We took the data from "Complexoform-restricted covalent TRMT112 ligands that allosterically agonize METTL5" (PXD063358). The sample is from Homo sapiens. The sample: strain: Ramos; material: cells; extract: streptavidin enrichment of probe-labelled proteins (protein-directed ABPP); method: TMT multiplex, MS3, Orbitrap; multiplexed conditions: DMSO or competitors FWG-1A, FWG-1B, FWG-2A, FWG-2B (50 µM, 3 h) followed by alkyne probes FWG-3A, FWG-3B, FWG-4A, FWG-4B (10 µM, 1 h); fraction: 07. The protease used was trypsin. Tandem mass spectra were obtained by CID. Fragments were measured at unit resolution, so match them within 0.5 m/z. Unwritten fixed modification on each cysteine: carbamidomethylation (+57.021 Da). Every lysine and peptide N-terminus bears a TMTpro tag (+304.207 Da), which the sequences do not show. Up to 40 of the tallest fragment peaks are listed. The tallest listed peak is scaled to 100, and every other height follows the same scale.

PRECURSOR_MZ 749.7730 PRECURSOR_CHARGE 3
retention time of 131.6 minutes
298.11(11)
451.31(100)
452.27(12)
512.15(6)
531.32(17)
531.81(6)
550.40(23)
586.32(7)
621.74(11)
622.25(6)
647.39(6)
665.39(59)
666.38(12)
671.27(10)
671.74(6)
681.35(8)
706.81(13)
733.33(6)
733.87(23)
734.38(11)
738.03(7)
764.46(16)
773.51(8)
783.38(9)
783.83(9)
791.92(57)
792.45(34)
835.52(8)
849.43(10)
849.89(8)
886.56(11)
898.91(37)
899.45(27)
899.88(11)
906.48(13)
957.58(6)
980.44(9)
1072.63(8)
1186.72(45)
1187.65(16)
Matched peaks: {"y1": 451.31, "y2": 550.40, "y3": 665.39, "y4": 764.46, "y5": 835.52, "y10^2+": 681.35, "y11^2+": 738.03, "b4": 773.51, "b5": 886.56, "b6": 957.58, "b7": 1072.63, "b8": 1186.72, "b10^2+": 706.81, "b12^2+": 791.92, "b13^2+": 849.43, "b14^2+": 898.91, "y3-H2O": 647.39, "y14-H2O^2+": 906.48, "b11-H2O^2+": 733.33, "b2 or y7^2+": 531.32, "b12-H2O^2+ or b12-NH3^2+": 783.38, "y1 isotope": 452.27, "y3 isotope": 666.38, "b8 isotope": 1187.65}
Sequences that fit: {"LLLEIADNPEAVDVK": "99%"}
Formula: C89[13C]14H173N19[15N]4O31 | Mass error: -2.1 ppm | Matched intensity: 72% | Bond coverage: 10 of 14 | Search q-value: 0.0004 | Protein: Serine/threonine-protein phosphatase 6 regulatory ankyrin repeat subunit B (ANKRD44, Q8N8A2) | Species: Homo sapiens | Observed mass: 2246.297 Da | Order not fixed by the main ion series: L1-E4, P9-E10